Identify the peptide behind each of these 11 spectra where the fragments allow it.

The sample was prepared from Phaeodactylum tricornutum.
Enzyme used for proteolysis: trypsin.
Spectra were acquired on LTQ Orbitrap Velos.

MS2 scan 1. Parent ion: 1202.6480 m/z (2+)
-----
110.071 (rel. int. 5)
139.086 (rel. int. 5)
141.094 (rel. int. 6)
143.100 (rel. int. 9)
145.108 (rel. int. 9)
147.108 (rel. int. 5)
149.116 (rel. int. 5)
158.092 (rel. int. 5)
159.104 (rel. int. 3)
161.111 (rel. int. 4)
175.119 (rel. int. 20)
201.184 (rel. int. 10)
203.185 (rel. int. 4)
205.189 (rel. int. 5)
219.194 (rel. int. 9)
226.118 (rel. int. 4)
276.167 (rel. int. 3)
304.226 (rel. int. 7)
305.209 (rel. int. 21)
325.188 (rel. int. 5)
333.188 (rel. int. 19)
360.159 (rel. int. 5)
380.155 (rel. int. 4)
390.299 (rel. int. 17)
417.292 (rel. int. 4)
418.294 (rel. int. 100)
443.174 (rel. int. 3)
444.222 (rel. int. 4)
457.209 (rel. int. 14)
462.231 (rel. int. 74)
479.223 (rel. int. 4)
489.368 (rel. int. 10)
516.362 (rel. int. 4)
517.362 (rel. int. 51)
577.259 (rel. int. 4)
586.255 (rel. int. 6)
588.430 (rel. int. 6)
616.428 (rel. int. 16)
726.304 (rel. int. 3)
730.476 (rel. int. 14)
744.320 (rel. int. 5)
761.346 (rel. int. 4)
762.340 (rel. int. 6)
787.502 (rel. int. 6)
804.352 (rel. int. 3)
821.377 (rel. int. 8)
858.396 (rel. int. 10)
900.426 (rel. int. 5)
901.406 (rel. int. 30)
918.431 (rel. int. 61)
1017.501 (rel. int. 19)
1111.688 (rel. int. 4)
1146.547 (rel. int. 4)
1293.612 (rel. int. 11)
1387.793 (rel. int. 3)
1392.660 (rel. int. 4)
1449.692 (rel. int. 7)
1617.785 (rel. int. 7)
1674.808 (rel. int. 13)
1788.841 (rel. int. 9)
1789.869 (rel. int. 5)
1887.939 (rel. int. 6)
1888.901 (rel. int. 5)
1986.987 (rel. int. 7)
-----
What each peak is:
175.12,y1 +R
276.17,y2 +T
333.19,y3 +G
462.23,y4 +E
577.26,y5 +D
821.38,y7 +PF
918.43,y8 +P
1017.50,y9 +V
1146.55,y10 +E
1293.61,y11 +F
1392.66,y12 +V
1449.69,y13 +G
1617.79,y15 +PA
1674.81,y16 +G
1788.84,y17 +N
1887.94,y18 +V
1986.99,y19 +V
418.29,b1 +(+304.21)-I
517.36,b2 +V
616.43,b3 +V
730.48,b4 +N
787.50,b5 +G
1111.69,b9
1387.79,b11 +FE
158.09,y1-NH3
444.22,y4-H2O
804.35,y7-NH3
900.43,y8-H2O
901.41,y8-NH3
390.30,a1
489.37,a2
588.43,a3
226.12,int. GPA
325.19,int. PAGV
457.21,int. PPFD
586.26,int. PPFDE
Matches: {"(+304.21)-IVVNGPAGVFEVPPFDEGTR": "99%"}
Theoretical neutral mass: 2403.2741 Da
Organism: Phaeodactylum tricornutum
Observed mass: 2403.281 Da

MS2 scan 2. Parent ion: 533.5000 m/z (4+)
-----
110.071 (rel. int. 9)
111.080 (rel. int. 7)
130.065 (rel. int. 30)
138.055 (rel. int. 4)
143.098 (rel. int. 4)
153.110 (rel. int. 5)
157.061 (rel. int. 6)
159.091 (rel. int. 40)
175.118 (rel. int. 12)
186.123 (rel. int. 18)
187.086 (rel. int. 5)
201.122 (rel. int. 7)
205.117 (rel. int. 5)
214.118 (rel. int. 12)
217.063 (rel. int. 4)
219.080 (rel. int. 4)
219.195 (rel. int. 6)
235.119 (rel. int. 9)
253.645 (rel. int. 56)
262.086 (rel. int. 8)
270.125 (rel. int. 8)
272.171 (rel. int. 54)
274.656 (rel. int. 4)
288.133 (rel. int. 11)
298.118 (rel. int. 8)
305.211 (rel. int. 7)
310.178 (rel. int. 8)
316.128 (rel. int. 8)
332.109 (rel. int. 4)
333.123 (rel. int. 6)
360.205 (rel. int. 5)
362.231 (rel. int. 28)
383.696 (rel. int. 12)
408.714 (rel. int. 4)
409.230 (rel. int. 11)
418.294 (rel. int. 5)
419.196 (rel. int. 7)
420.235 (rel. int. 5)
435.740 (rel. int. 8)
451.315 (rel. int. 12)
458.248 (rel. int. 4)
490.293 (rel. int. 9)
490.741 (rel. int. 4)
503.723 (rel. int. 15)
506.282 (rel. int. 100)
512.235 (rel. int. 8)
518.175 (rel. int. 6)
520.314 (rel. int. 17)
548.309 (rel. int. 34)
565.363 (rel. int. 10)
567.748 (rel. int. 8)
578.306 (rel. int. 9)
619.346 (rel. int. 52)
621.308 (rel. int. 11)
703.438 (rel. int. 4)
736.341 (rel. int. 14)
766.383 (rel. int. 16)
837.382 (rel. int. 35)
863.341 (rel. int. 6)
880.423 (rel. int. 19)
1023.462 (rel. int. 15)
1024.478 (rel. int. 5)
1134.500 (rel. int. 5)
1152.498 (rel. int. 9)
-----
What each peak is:
175.12,y1 +R
272.17,y2 +P
409.23,y3 +H
205.12,y3^2+
506.28,y4 +P
253.65,y4^2+
621.31,y5 +D
736.34,y6 +D
837.38,y7 +T
419.20,y7^2+
1023.46,y8 +W
512.24,y8^2+
1152.50,y9 +E
362.23,b1 +(+304.21)-G
548.31,b2 +W
619.35,b3 +A
766.38,b4 +M(+15.99)
880.42,b5 +N
503.72,y8-NH3^2+
1134.50,y9-H2O
567.75,y9-H2O^2+
520.31,a2
186.12,int. NV-CO
214.12,int. NV
219.08,int. AM(+15.99)
235.12,int. PH
262.09,int. M(+15.99)N
270.13,int. WT-H2O
288.13,int. WT
298.12,int. EW-H2O
316.13,int. EW
332.11,int. TDD
333.12,int. AM(+15.99)N
110.07,immonium H
159.09,immonium W
305.21,intact tag
Matches: {"(+304.21)-GWAM(+15.99)NVEWTDDPHPR": "90%"}
Theoretical neutral mass: 2129.9896 Da
Organism: Phaeodactylum tricornutum
Observed mass: 2129.971 Da

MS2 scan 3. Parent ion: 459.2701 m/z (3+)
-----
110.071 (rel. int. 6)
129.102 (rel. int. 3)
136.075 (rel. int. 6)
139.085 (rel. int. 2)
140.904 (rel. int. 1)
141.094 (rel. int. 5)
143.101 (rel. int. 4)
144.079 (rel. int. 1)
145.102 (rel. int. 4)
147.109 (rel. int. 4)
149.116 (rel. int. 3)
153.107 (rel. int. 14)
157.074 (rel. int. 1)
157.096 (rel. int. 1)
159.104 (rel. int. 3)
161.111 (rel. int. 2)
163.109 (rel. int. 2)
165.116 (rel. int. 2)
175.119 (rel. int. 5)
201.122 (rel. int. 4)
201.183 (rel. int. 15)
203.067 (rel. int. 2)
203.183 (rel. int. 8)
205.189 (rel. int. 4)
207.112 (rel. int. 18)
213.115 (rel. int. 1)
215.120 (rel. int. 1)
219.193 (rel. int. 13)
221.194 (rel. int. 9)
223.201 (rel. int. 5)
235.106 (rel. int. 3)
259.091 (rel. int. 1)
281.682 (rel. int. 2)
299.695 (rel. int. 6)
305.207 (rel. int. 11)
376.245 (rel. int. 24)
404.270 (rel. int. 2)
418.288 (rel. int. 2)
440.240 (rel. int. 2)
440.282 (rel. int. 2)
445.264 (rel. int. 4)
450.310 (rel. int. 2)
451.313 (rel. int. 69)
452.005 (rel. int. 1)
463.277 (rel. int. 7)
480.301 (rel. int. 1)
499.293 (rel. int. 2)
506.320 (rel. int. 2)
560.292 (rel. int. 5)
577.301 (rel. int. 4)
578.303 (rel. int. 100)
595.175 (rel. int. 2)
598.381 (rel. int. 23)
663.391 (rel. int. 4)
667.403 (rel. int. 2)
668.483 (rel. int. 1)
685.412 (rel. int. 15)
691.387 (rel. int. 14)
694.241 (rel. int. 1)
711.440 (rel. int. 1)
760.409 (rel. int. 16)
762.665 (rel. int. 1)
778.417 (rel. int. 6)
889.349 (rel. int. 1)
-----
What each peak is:
451.31,y1 +K(+304.21)
598.38,y2 +F
299.70,y2^2+
685.41,y3 +S
376.25,b1 +(+304.21)-A
463.28,b2 +S
578.30,b3 +D
691.39,b4 +L
778.42,b5 +S
667.40,y3-H2O
445.26,b2-H2O
560.29,b3-H2O
760.41,b5-H2O
663.39,a4
201.12,int. LS
207.11,int. SF-CO
235.11,int. SF
305.21,intact tag
Matches: {"(+304.21)-ASDLSFK(+304.21)": "99%"}
Theoretical neutral mass: 1374.7968 Da
Organism: Phaeodactylum tricornutum
Observed mass: 1374.788 Da

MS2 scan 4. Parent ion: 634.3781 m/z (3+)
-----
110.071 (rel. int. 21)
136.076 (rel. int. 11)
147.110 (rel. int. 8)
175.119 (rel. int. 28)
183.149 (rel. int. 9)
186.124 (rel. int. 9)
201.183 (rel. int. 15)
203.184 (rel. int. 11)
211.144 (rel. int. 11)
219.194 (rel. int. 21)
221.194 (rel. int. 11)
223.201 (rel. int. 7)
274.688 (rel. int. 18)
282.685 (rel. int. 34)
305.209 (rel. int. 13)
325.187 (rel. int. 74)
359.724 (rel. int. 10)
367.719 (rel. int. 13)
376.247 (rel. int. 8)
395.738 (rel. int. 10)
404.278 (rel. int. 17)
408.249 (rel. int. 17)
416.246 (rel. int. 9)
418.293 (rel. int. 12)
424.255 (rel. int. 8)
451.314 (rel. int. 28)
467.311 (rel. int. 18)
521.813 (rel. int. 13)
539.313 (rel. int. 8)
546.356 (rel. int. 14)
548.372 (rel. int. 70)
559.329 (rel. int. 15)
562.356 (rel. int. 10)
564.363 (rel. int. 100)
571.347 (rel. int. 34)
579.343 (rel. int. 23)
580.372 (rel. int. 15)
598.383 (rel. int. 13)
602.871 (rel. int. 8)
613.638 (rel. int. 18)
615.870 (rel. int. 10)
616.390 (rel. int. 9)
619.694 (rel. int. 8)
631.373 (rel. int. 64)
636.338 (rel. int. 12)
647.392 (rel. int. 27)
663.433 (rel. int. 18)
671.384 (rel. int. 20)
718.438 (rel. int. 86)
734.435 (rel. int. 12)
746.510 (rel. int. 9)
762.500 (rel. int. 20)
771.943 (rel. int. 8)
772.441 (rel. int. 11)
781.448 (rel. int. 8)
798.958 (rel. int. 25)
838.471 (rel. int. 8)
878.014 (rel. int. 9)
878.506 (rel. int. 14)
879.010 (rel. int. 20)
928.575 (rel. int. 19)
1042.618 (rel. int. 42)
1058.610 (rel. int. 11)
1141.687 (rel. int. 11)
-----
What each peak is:
175.12,y1 +R
671.38,y6
418.29,b1 +(+304.21)-L
395.74,b4^2+ +TDR
559.33,b7^2+ +VVE
615.87,b8^2+ +L
771.94,b11^2+ +PTN
772.44,b11^2+ 13C
Matches: {"(+304.21)-LTDRVVELPTNLAR": "90%"}
Theoretical neutral mass: 1900.1049 Da
Organism: Phaeodactylum tricornutum
Observed mass: 1900.112 Da

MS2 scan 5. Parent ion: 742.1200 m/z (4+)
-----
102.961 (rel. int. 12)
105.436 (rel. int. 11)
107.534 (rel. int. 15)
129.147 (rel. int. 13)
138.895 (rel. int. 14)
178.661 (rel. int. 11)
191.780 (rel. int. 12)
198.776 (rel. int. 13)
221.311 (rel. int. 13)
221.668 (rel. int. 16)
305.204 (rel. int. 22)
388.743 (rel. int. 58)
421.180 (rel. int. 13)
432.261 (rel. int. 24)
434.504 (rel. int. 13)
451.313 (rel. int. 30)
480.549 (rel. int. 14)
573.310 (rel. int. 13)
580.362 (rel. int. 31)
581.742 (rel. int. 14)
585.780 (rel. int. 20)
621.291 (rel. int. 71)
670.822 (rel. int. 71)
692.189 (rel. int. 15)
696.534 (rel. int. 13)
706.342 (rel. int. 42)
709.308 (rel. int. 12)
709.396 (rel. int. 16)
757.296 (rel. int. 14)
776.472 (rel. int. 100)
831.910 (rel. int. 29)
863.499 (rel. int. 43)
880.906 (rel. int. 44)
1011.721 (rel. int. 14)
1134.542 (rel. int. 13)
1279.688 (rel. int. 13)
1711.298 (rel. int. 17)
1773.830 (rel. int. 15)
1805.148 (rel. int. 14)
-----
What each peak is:
451.31,y1 +K(+304.21)
580.36,y2 +E
776.47,y4 +PV
388.74,y4^2+
863.50,y5 +S
432.26,y5^2+
585.78,b8^2+
621.29,b9^2+ +A
670.82,b10^2+ +V
706.34,b11^2+ +A
880.91,b14^2+ +SFD
831.91,b14-H3PO4^2+
Matches: {"(+304.21)-ARS(+79.97)IDDGAAVASFDVDGASPVEK(+304.21)": "90%"}
Theoretical neutral mass: 2964.4691 Da
Organism: Phaeodactylum tricornutum
Observed mass: 2964.451 Da

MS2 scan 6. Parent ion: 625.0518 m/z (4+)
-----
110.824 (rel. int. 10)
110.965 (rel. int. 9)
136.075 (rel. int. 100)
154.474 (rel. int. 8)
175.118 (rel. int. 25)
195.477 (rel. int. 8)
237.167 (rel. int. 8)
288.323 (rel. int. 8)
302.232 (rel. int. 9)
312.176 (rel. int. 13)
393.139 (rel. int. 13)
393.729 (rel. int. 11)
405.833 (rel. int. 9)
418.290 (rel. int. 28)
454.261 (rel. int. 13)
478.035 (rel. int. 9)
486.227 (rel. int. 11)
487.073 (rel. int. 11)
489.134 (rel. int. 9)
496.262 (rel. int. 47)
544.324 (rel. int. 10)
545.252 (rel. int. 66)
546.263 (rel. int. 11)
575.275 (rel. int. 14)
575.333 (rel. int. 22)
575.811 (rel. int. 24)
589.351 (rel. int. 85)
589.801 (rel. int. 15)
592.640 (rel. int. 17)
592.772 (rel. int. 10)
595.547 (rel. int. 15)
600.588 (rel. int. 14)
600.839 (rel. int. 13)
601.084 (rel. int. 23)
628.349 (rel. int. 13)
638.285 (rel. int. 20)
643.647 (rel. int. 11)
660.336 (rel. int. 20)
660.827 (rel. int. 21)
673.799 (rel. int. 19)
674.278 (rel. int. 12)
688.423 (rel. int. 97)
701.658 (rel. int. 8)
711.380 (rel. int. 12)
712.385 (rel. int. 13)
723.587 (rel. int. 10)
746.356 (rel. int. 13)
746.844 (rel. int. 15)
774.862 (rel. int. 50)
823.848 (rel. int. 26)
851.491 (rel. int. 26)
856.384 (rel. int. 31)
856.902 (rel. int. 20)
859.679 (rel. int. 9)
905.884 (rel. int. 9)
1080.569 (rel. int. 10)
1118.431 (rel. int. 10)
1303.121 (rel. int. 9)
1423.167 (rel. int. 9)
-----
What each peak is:
175.12,y1 +R
312.18,y2 +H
545.25,y8^2+
638.29,y10^2+ +GE
673.80,y11^2+ +A
823.85,y15^2+
418.29,b1 +(+304.21)-I
589.35,b4 +GGG
688.42,b5 +V
851.49,b6 +Y
1080.57,b9 +GGD
711.38,y5-NH3
496.26,y8-H3PO4^2+
660.34,y12-H3PO4^2+
746.36,y14-H3PO4^2+
774.86,y15-H3PO4^2+
856.38,y16-H3PO4^2+
393.14,int. YGGD
136.08,immonium Y
Matches: {"(+304.21)-IGGGVYGGDAAGEPPS(+79.97)PYRHR": "99%"}
Theoretical neutral mass: 2496.1854 Da
Organism: Phaeodactylum tricornutum
Observed mass: 2496.178 Da

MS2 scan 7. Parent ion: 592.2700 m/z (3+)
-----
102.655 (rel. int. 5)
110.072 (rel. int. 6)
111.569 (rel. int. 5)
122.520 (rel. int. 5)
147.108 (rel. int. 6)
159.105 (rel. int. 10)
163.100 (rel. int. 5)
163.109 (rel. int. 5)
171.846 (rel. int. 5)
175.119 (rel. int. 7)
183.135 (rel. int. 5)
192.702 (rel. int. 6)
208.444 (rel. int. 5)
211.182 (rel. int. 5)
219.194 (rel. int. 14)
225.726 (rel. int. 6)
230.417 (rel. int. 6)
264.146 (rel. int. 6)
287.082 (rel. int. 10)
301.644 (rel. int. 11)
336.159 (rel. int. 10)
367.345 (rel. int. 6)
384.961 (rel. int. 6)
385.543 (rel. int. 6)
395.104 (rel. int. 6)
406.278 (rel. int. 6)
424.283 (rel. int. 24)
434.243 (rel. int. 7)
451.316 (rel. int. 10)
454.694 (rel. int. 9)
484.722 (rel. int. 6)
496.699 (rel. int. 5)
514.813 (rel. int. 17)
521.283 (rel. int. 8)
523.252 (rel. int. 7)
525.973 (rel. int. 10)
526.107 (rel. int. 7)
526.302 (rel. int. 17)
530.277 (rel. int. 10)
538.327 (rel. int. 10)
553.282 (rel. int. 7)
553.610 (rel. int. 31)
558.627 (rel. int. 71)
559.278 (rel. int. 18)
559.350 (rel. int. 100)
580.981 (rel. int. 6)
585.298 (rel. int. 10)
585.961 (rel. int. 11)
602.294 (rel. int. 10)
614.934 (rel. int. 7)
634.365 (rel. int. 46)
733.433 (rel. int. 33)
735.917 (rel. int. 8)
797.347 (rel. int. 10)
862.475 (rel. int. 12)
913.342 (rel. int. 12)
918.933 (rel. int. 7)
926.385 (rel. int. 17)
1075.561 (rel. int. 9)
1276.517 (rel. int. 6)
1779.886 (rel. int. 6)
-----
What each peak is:
175.12,y1 +R
602.29,y6
301.64,y6^2+
913.34,y9 +GSS(+79.97)
434.24,b1 +(+304.21)-E
521.28,b2 +S
634.37,b3 +L
733.43,b4 +V
862.48,b5 +E
336.16,y7-H3PO4^2+
1075.56,b8-H3PO4
Matches: {"(+304.21)-ESLVEGSS(+79.97)PASGDR": "80%", "(+304.21)-ESLVEGS(+79.97)SPASGDR": "5%"}
The site of the modification is ambiguous.
Organism: Phaeodactylum tricornutum
Observed mass: 1773.788 Da

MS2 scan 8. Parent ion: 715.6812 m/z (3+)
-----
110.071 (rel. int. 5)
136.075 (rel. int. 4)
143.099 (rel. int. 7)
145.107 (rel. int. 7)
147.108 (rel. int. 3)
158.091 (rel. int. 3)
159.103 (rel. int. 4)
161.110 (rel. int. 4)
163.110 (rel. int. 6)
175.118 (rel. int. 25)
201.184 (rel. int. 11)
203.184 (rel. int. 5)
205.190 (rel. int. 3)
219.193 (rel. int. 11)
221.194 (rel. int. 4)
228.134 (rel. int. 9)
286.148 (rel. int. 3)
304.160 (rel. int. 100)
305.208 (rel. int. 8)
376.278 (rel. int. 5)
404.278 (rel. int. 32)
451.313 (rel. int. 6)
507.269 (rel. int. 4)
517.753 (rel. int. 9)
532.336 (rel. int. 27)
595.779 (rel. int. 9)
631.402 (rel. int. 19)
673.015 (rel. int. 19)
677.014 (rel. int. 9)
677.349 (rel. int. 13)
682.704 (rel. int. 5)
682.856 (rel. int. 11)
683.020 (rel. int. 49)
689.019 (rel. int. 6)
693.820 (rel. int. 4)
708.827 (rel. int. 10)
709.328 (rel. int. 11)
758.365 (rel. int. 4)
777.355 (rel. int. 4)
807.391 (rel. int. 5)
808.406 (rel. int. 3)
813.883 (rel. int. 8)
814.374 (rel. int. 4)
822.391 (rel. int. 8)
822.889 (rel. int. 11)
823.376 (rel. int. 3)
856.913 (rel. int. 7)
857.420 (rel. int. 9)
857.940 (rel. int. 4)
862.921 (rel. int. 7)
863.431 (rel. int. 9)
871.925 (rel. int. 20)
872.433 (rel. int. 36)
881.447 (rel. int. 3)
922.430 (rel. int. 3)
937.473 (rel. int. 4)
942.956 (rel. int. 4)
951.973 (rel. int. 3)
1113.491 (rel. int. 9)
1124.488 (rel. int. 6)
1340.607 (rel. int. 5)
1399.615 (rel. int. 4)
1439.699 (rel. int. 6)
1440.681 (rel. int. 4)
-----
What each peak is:
175.12,y1 +R
304.16,y2 +E
777.36,y6
517.75,y8^2+ +TR
404.28,b1 +(+304.21)-V
532.34,b2 +Q
631.40,b3 +V
758.37,b10^2+
158.09,y1-NH3
286.15,y2-H2O
595.78,y10-H3PO4^2+
708.83,y12-H3PO4^2+
822.39,y14-H3PO4^2+
872.43,b13-H3PO4^2+
376.28,a1
683.02,p-H3PO4^3+
228.13,int. QV
305.21,intact tag
709.33,y12-H3PO4^2+ 13C
822.89,y14-H3PO4^2+ 13C
Matches: {"(+304.21)-VQVPESS(+79.97)TRFNPDER": "55%", "(+304.21)-VQVPES(+79.97)STRFNPDER": "40%"}
The site of the modification is ambiguous.
Organism: Phaeodactylum tricornutum
Observed mass: 2144.022 Da

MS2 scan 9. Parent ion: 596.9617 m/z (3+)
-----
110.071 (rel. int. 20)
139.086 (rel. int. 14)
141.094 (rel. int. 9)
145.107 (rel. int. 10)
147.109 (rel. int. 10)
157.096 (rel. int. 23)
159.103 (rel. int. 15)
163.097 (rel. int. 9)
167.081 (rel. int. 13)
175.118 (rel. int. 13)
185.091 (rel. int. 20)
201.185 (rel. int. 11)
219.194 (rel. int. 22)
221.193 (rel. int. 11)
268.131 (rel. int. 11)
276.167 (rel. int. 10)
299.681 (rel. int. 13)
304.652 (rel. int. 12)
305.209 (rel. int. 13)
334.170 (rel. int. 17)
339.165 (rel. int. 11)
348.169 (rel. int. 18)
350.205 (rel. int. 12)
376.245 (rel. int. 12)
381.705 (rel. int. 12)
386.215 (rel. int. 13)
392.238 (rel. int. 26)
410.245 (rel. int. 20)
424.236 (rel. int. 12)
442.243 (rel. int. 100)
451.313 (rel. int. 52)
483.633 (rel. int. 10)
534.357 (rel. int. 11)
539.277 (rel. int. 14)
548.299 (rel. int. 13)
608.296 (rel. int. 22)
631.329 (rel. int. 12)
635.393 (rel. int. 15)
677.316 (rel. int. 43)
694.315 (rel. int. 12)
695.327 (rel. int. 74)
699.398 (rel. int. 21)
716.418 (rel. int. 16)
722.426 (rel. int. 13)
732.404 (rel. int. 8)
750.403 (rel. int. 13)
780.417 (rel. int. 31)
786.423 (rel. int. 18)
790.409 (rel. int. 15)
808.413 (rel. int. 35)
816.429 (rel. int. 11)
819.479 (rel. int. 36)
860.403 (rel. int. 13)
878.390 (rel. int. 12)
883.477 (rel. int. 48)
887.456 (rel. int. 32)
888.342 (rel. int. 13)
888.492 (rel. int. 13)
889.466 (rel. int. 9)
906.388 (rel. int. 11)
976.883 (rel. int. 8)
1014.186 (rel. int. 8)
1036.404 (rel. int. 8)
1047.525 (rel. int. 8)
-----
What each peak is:
451.31,y1 +K(+304.21)
299.68,y2^2+ +M(+15.99)
699.40,y3 +T
350.21,y3^2+
786.42,y4 +S
883.48,y5 +P
442.24,y5^2+
392.24,b1 +(+304.21)-S
539.28,b2 +M(+15.99)
906.39,b5 +S(+79.97)SI
722.43,y4-CH4SO
819.48,y5-CH4SO
410.25,y5-CH4SO^2+
608.30,b3-H3PO4
695.33,b4-H3PO4
808.41,b5-H3PO4
878.39,a5
305.21,intact tag
Matches: {"(+304.21)-SM(+15.99)S(+79.97)SIPSTM(+15.99)K(+304.21)": "90%", "(+304.21)-SM(+15.99)SS(+79.97)IPSTM(+15.99)K(+304.21)": "5%"}
The site of the modification is ambiguous.
Theoretical neutral mass: 1787.8660 Da
Organism: Phaeodactylum tricornutum
Observed mass: 1787.863 Da

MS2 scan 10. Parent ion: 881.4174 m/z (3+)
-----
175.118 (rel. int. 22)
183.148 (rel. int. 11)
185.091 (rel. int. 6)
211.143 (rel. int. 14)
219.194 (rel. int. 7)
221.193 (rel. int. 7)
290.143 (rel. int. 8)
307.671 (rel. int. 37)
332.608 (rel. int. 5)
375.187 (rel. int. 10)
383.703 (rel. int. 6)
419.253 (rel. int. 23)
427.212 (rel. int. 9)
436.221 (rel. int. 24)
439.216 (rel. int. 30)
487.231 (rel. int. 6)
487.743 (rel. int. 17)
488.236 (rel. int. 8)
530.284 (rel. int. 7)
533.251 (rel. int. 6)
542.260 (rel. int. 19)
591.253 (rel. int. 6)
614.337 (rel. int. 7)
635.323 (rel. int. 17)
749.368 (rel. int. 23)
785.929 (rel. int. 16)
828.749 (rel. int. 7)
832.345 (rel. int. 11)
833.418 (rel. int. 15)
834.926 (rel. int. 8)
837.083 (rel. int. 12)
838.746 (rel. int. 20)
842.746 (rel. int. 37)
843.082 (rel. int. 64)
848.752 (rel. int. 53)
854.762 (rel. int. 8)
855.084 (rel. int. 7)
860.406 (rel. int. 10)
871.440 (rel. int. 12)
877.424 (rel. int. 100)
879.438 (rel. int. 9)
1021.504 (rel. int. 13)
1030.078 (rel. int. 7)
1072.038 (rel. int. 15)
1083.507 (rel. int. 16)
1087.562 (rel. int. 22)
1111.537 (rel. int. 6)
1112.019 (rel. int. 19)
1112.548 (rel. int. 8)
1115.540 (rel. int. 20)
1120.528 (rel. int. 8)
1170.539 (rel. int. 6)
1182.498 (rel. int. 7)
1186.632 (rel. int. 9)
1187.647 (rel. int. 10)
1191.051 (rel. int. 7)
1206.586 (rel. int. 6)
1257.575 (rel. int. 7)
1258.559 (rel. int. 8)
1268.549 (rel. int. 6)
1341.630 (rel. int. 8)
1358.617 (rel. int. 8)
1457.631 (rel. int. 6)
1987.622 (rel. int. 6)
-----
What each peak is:
175.12,y1 +R
290.14,y2 +D
614.34,y5 +PAR
307.67,y5^2+
591.25,y10^2+
419.25,b1 +(+304.21)-N
635.32,b3 +SE
749.37,b4 +N
877.42,b5 +Q
1087.56,b7 +PL
1186.63,b8 +V
871.44,y8-H3PO4
436.22,y8-H3PO4^2+
1083.51,y10-H3PO4
542.26,y10-H3PO4^2+
1170.54,y11-H3PO4
1257.58,y12-H3PO4
1358.62,y13-H3PO4
860.41,b5-NH3
848.75,p-H3PO4^3+
183.15,int. PL-CO
185.09,int. SP
211.14,int. PL
375.19,int. VTSS
Matches: {"(+304.21)-NSENQPLVTSSPDTSS(+79.97)PARDR": "85%", "(+304.21)-NSENQPLVTSSPDTS(+79.97)SPARDR": "10%", "(+304.21)-NSENQPLVTSSPDT(+79.97)SSPARDR": "5%"}
The site of the modification is ambiguous.
Theoretical neutral mass: 2641.2288 Da
Organism: Phaeodactylum tricornutum
Observed mass: 2641.230 Da

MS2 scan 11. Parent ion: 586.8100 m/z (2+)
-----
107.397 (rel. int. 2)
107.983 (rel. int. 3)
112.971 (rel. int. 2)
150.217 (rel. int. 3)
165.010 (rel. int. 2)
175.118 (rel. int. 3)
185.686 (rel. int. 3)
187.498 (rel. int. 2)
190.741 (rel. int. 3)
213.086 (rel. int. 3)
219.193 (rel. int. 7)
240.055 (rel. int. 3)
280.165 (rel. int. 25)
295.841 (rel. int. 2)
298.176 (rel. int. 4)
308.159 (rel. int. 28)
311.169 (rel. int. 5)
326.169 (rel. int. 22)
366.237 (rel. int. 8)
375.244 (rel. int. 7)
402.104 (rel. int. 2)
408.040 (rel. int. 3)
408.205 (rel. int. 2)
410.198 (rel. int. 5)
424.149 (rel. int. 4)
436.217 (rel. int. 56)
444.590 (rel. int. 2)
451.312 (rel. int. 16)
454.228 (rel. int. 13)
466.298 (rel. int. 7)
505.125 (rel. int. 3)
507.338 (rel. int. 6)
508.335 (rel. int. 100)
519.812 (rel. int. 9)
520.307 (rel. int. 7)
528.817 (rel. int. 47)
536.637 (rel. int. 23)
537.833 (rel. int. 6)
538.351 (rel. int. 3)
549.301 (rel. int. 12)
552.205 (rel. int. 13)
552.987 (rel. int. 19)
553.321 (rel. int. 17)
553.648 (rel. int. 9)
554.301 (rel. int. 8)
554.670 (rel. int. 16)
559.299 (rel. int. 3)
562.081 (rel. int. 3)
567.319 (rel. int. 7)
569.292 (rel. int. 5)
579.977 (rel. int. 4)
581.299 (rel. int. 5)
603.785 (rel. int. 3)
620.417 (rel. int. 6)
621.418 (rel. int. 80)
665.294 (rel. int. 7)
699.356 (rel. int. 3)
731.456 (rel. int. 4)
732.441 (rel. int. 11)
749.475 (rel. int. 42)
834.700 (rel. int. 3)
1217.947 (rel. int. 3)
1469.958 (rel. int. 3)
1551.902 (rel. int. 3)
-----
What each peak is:
451.31,y1 +K(+304.21)
508.34,y2 +G
621.42,y3 +L
749.48,y4 +Q
375.24,y4^2+
424.15,b3 +(+42.01)-TS(+79.97)L
552.21,b4 +Q
665.29,b5 +L
732.44,y4-NH3
466.30,y6-H3PO4^2+
213.09,b2-H3PO4
326.17,b3-H3PO4
454.23,b4-H3PO4
567.32,b5-H3PO4
537.83,p-H3PO4^2+
Matches: {"(+42.01)-TS(+79.97)LQLGK(+304.21)": "80%", "(+42.01)-T(+79.97)SLQLGK(+304.21)": "20%"}
The site of the modification is ambiguous.
Organism: Phaeodactylum tricornutum
Observed mass: 1171.605 Da